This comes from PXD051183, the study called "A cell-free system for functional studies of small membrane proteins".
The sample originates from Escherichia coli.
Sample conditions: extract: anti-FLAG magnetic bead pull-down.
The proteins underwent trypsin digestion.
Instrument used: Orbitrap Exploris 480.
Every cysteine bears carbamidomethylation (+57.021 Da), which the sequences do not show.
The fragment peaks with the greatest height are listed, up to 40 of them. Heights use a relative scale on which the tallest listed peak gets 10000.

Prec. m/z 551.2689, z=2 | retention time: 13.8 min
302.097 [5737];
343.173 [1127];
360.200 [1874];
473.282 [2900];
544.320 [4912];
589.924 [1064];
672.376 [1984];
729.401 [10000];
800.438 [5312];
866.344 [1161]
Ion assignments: 360.200 -> y3+ +ANR, 473.282 -> y4+ +I, 544.320 -> y5+ +A, 672.376 -> y6+ +Q, 729.401 -> y7+ +G, 800.438 -> y8+ +A, 302.097 -> b3+ +DDA, 343.173 -> y3-NH3+
Putative IDs:
#1 DDAAGQAIANR (99%)
Mods: none
Formula: C43H72N16O18
Calculated mass: 1100.5210 Da
Intensity explained: 94%
Bonds covered: 6 of 10
From protein: Flagellin (fliC, P04949)
Location: 43-53
Species: Escherichia coli
Order not fixed by the main ion series: D1-A3, A9-R11